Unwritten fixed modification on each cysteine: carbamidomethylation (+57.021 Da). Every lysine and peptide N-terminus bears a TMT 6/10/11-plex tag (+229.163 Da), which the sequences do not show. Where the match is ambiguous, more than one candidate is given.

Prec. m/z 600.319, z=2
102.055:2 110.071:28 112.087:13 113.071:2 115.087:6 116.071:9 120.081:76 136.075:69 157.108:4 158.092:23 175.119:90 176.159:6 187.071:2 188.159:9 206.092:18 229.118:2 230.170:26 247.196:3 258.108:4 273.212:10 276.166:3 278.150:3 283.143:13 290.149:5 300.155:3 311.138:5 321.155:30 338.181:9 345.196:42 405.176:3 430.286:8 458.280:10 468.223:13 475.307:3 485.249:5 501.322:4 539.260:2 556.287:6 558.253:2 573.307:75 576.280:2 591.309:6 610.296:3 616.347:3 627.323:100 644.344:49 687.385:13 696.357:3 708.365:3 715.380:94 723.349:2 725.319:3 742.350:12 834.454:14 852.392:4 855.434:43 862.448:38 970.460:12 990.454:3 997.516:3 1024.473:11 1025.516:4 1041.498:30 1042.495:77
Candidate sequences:
  DIDAAFYR (very strong, 99%)
Formula: C52[13C]4H83N12[15N]O16
Calculated mass: 1198.6185 Da
Intensity explained: 78%
Source protein: Peptidase metallopeptidase domain-containing protein (NEMVEDRAFT_v1g32224, A7RJ23)
Residues: 351-358
Residues whose order the peaks leave open: none
Marked peaks: 627.32 (y5+), 715.38 (b5+), 175.12 (y1+), 120.08 (imm. F), 573.31 (b3+), 136.08 (imm. Y), 644.34 (b4+), 855.43 (y7+), 345.20 (b1+), 862.45 (b6+), 321.16 (y2-NH3+), 230.17 (cleaved tag), 158.09 (y1-NH3+), 834.45 (a6+), 283.14 (internal-FY-CO), 468.22 (y3-NH3+), 687.39 (a5+), 112.09 (imm. R-NH3), 742.35 (y6+), 458.28 (b2+), 338.18 (y2+), 430.29 (a2+), 556.29 (y4+), 591.31 (parent-H2O++), 311.14 (internal-FY), 485.25 (y3+), 290.15 (internal-AAF), 1025.52 (b7+), 258.11 (internal-DAA), 157.11 (y1-H2O+), 610.30 (y5-NH3+), 725.32 (y6-NH3+), 997.52 (a7+), 300.16 (internal-IDA), 405.18 (internal-DAAF), 616.35 (a4+), 229.12 (internal-ID), 539.26 (y4-NH3+), 187.07 (internal-DA)

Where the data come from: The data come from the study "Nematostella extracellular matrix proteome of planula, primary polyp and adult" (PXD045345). The specimen is from Nematostella vectensis. The digesting enzyme was trypsin. Mass spectrometer: Q Exactive.